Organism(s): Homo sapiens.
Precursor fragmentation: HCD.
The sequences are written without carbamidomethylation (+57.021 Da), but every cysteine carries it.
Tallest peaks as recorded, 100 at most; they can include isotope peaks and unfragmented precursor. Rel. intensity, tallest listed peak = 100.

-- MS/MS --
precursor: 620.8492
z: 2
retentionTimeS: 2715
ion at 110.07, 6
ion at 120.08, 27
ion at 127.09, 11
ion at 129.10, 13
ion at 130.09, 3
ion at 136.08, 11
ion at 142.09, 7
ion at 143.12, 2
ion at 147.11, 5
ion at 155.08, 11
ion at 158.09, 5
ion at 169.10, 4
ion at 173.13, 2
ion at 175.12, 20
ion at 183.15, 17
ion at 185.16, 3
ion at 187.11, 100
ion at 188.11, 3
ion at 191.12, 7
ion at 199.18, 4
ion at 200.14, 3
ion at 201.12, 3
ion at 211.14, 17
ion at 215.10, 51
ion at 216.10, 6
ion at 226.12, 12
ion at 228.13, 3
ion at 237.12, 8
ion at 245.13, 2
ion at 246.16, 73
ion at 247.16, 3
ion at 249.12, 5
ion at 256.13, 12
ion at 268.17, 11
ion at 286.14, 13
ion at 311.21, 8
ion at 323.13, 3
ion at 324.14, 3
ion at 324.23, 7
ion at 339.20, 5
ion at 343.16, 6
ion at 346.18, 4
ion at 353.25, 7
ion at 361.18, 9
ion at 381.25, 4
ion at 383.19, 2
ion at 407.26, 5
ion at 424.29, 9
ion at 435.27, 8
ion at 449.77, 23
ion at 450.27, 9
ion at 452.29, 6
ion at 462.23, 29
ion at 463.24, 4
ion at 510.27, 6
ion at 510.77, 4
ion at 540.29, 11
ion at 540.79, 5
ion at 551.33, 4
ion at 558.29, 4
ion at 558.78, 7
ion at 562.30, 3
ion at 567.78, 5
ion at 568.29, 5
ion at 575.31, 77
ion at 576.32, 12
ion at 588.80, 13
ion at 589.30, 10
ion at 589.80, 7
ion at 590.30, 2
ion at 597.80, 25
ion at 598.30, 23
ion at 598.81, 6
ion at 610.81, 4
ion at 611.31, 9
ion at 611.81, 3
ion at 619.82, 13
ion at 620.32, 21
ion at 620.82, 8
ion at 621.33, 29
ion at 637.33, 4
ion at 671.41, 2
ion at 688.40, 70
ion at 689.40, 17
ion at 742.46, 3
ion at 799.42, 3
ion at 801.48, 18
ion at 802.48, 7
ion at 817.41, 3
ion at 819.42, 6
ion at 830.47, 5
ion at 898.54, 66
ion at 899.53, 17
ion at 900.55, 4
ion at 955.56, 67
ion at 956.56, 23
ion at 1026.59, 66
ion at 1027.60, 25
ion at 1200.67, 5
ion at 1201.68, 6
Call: N[Deamidated]VAGPLLLTDAR - firm, 99%
Modifications: deamidation on N1
Elemental formula: C54H93N15O18
Error: +1.2 ppm
Intensity explained: 67%
Bonds covered: 10 of 11
Source protein: Peroxisomal leader peptide-processing protease (TYSND1, Q2T9J0)
Neutral mass: 1239.684 Da
Fragment annotation:
| m/z | ion |
|---|---|
| 175.12 | y1 |
| 246.16 | y2 |
| 361.18 | y3 |
| 462.23 | y4 |
| 575.31 | y5 |
| 688.40 | y6 |
| 801.48 | y7 |
| 898.54 | y8 |
| 449.77 | y8^2+ |
| 955.56 | y9 |
| 1026.59 | y10 |
| 215.10 | b2 |
| 286.14 | b3 |
| 343.16 | b4 |
| 158.09 | y1-17 |
| 558.29 | y5-17 |
| 187.11 | a2 |
| 127.09 | internal-GP-28 |
| 155.08 | internal-GP |
| 183.15 | internal-PL-28 |
| 211.14 | internal-PL |
| 226.12 | internal-AGP |
| 228.13 | internal-VAG |
| 268.17 | internal-GPL |
| 324.23 | internal-PLL |
| 339.20 | internal-AGPL |
| 381.25 | internal-GPLL |
| 188.11 | a2 isotope |
| 247.16 | y2 isotope |
| 450.27 | y8^2+ isotope |
| 463.24 | y4 isotope |
| 576.32 | y5 isotope |
| 689.40 | y6 isotope |
| 802.48 | y7 isotope |
| 899.53 | y8 isotope |
| 956.56 | y9 isotope |
| 1027.60 | y10 isotope |